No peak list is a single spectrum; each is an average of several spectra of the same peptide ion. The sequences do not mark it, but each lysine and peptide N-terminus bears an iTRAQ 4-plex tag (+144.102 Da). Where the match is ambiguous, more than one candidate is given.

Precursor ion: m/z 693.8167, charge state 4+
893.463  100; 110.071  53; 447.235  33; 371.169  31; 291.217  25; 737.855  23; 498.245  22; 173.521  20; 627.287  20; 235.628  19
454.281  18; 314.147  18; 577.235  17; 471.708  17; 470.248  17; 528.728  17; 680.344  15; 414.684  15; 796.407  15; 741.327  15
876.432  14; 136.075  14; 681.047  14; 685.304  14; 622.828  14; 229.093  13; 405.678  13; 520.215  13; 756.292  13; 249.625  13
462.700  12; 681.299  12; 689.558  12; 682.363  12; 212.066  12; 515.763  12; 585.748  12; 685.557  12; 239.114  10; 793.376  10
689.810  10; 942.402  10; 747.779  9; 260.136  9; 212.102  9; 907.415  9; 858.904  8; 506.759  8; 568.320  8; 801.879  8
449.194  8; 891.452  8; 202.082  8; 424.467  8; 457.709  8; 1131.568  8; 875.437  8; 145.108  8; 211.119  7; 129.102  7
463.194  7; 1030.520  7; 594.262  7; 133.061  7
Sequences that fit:
1. DTHENSNNNQDDITHPNNNYK (0.99)
Mods: only the fixed ones | Molecular formula: C107[13C]6H170N36[15N]2O44 | Cleavages seen: 19 of 20 | Stretches of unproven order: T2-H3
Peak labels: 110.071 imm(H), 136.075 imm(Y), 145.108 intact tag, 202.082 int NS, 211.119 int TH-CO, 212.102 int PN, 229.093 int NN, 239.114 int TH, 249.625 b_3²⁺, 260.136 b_1, 291.217 y_1, 314.147 b_4²⁺, 371.169 b_5²⁺, 405.678 b_6-H2O²⁺, 414.684 b_6²⁺, 447.235 y_6²⁺, 454.281 y_2, 462.700 b_7-H2O²⁺, 463.194 b_7-NH3²⁺, 470.248 a_3, 471.708 b_7²⁺, 498.245 b_3, 515.763 y_7²⁺, 520.215 b_8-NH3²⁺, 528.728 b_8²⁺, 568.320 y_3, 577.235 b_9-NH3²⁺, 585.748 b_9²⁺, 622.828 y_9²⁺, 627.287 b_4, 680.344 y_10²⁺, 682.363 y_4, 689.558 prec-NH3⁴⁺, 689.810 prec-NH3⁴⁺+i, 737.855 y_11²⁺, 741.327 b_5, 756.292 b_12-NH3²⁺, 793.376 y_12-NH3²⁺, 796.407 y_5, 801.879 y_12²⁺, 858.904 y_13²⁺, 876.432 y_6-NH3, 893.463 y_6, 907.415 y_14-NH3²⁺, 942.402 b_7, 1030.520 y_7, 1131.568 y_8

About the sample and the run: Sample from Plasmodium falciparum. Spectra were acquired by HCD fragmentation.